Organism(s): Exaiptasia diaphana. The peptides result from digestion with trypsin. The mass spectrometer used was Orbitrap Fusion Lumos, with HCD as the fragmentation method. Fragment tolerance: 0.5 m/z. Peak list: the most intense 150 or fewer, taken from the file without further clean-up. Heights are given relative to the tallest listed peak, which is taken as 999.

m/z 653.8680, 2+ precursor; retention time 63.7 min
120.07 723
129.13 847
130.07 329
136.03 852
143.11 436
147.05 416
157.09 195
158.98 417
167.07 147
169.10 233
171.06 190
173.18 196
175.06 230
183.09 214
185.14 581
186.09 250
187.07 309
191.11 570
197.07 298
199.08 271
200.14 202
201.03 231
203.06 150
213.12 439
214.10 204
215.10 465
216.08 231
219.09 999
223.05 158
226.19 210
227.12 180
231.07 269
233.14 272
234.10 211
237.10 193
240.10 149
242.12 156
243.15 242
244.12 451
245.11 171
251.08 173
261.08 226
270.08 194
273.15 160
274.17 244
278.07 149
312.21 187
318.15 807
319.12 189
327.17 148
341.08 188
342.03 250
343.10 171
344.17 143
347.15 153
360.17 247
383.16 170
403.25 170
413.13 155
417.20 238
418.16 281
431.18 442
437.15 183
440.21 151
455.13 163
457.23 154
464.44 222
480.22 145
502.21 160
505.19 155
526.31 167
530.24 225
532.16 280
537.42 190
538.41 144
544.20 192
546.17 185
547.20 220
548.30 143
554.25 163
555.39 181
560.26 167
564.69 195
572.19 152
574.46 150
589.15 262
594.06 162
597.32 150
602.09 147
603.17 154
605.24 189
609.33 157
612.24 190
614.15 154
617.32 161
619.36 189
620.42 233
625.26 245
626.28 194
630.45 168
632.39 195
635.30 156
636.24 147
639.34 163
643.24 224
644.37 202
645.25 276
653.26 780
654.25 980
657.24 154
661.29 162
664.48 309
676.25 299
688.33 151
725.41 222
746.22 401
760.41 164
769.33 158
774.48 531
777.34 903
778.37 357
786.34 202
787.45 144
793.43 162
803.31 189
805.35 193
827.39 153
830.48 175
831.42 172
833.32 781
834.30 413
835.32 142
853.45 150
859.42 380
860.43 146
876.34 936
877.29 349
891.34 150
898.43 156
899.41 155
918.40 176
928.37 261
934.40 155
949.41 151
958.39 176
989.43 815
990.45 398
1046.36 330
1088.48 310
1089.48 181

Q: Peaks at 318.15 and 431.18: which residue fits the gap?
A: Gap 113.03: leucine or isoleucine (L/I), residue mass 113.08.

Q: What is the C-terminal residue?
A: Lysine [K].

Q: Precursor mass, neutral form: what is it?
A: That works out to 1305.721 Da: (m/z − 1.00728) × 2.

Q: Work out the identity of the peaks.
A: 219.09 -> b2 | 876.34 -> y8 | 777.34 -> y7 | 129.13 -> y1-H2O | 989.43 -> y9 | 318.15 -> b3 | 120.07 -> imm. F | 191.11 -> a2 | 431.18 -> b4 | 147.05 -> y1 | 990.45 -> y9 isotope | 778.37 -> y7 isotope | 877.29 -> y8 isotope | 1088.48 -> y10 | 676.25 -> y6 | 418.16 -> y4 | 201.03 -> b2-H2O | 530.24 -> b5 | 547.20 -> y5 | 234.10 -> y2 | 1089.48 -> y10 isotope | 403.25 -> a4 | 760.41 -> b7 | 413.13 -> b4-H2O | 347.15 -> y3

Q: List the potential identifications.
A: AFVLVTEEAISK 0.99

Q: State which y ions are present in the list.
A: y1, y2, y3, y4, y5, y6, y7, y8, y9 and y10.

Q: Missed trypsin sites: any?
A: No.

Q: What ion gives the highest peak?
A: The m/z 219.09 peak is b2, meaning the first 2 residues (AF), charge 1+.

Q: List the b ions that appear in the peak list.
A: b2, b3, b4, b5 and b7.